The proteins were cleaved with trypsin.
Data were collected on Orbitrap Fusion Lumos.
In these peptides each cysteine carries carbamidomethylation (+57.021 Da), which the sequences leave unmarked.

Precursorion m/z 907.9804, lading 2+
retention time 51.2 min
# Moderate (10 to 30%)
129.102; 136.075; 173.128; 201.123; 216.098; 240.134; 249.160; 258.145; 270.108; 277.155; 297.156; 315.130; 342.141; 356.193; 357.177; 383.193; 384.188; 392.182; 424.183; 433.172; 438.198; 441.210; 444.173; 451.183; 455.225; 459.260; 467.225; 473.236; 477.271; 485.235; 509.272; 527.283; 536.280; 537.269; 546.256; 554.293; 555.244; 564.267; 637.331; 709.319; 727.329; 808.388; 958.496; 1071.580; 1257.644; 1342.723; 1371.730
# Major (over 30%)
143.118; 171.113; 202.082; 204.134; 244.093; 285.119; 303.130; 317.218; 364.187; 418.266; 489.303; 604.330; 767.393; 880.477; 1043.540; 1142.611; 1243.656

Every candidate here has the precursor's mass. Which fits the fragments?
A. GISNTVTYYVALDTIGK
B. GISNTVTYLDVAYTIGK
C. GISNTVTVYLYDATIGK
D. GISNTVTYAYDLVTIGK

C.

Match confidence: 0.99
Interpreted peaks: 204.13: y2, 317.22: y3, 418.27: y4, 489.30: y5, 604.33: y6, 767.39: y7, 880.48: y8, 1043.54: y9, 1142.61: y10, 1243.66: y11, 1342.72: y12, 171.11: b2, 258.15: b3, 473.24: b5, 129.10: y1-H2O, 240.13: b3-H2O, 455.23: b5-H2O, 554.29: b6-H2O, 143.12: a2, 173.13: int. IS-CO, 201.12: int. IS, 202.08: int. SN, 216.10: int. NT, 249.16: int. YL-CO, 277.16: int. YL, 285.12: int. SNT-H2O, 303.13: int. SNT, 364.19: int. TVY, 392.18: int. LYD, 451.18: int. YDAT, 477.27: int. TVYL, 555.24: int. YLYD, 136.08: imm(Y)